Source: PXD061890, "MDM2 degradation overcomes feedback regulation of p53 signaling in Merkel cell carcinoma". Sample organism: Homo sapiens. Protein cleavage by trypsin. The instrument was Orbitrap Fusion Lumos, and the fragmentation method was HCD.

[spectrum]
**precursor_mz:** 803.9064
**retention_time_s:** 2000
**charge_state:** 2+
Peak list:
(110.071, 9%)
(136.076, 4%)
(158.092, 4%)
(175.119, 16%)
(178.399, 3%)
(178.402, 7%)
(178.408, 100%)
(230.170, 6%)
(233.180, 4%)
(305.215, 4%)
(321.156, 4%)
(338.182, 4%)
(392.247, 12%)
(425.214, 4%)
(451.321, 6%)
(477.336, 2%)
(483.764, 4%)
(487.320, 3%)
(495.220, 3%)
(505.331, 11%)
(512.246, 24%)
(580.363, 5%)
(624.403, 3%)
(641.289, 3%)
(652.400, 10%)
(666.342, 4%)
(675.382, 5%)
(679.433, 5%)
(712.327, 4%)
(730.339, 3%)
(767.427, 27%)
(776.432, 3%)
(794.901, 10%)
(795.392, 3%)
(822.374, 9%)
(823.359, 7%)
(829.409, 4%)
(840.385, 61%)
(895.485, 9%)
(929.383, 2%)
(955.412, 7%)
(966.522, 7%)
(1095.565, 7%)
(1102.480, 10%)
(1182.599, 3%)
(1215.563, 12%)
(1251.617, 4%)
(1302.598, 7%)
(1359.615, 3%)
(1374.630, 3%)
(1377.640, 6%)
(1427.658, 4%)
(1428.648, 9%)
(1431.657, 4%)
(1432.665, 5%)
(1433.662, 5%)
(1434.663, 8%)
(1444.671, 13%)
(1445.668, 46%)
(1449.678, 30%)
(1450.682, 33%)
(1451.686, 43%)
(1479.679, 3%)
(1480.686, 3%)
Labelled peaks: y1 +R 175.119, y2 +Y 338.182, y3 +S 425.214, y4 +S 512.246, y5 +E 641.289, y6 +A 712.327, y7 +Q 840.385, y8 +D 955.412, y9 +F 1102.480, y10 +L 1215.563, b1 +(tmtpro)-S 392.247, b2 +L 505.331, b3 +F 652.400, b4 +D 767.427, b5 +Q 895.485, b6 +A 966.522, b7 +E 1095.565, b8 +S 1182.599, y1-NH3 158.092, y2-NH3 321.156, y4-NH3 495.220, y7-H2O 822.374, y7-NH3 823.359, b2-H2O 487.320, b9-H2O 1251.617, a2 477.336, a3 624.403, p-H2O^2 794.901, p-NH3^2 795.392, imm Y 136.076, tag ion 305.215
Peptide call: (tmtpro)-SLFDQAESSYR - almost certain
Modifications: a TMTpro tag on the N-terminus
Calculated monoisotopic mass: 1605.7959 Da
Bonds covered: 10 of 10
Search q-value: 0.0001
Source protein: Isoform 2 of Elongation factor 1-delta (EEF1D, P29692-2)
Location: 116-126
Observed mass: 1605.798 Da
Order not shown by the fragments: none